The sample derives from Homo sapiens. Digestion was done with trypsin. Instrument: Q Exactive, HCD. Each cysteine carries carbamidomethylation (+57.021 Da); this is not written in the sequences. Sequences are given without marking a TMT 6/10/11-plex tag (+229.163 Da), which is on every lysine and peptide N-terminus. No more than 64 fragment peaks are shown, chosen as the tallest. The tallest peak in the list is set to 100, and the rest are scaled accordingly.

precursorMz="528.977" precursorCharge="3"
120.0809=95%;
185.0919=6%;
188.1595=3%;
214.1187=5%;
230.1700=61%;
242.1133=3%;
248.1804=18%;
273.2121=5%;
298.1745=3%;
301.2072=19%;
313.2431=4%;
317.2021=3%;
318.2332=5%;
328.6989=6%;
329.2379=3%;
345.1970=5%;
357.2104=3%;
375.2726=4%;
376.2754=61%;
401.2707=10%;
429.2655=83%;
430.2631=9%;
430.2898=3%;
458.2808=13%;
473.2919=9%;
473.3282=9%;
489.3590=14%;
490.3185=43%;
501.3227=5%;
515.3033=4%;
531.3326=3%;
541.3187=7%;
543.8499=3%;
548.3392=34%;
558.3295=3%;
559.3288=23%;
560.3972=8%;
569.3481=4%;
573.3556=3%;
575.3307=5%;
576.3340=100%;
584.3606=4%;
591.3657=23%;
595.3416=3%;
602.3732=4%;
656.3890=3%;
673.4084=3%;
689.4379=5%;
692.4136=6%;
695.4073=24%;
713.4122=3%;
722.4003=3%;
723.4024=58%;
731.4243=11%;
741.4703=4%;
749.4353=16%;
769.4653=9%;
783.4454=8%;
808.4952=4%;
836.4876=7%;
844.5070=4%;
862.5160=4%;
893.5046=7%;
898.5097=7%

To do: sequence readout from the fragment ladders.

In neutral form, the 3+ precursor at m/z 528.977 has a mass of 1583.909 Da.

y ions in order from the C-terminus, measured from water plus a proton (19.018):
y1 376.2754: +357.2576 = K(+229.16)
y2 490.3185: +114.0431 = N
y3 591.3657: +101.0472 = T
y4 692.4136: +101.0479 = T
y5 749.4353: +57.0217 = G
y6 862.5160: +113.0807 = L/I
Last y ion to whole peptide (MH+): 722.40 = a stretch that the mass alone does not identify

b ladder from the N-terminus, baseline proton = 1.007:
b1 301.2072: +300.1999 = A with the terminal +229.16
b2 429.2655: +128.0583 = Q
b3 576.3340: +147.0685 = F
b4 723.4024: +147.0684 = F
b5 836.4876: +113.0852 = L/I
b6 893.5046: +57.0170 = G

Sequence matched: AQFFLGTTNK (theoretical mass 1583.908 Da). The masses do not tell L from I, so that choice is not read from the ladders.

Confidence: 99%
Peak identities:
120.0809: imm. F
230.1700: tag ion
273.2121: a1
301.2072: b1
376.2754: y1
401.2707: a2
429.2655: b2
473.2919: y2-NH3
490.3185: y2
548.3392: a3
573.3556: y3-H2O
576.3340: b3
591.3657: y3
692.4136: y4
695.4073: a4
723.4024: b4
731.4243: y5-H2O
749.4353: y5
808.4952: a5
836.4876: b5
844.5070: y6-H2O
862.5160: y6
893.5046: b6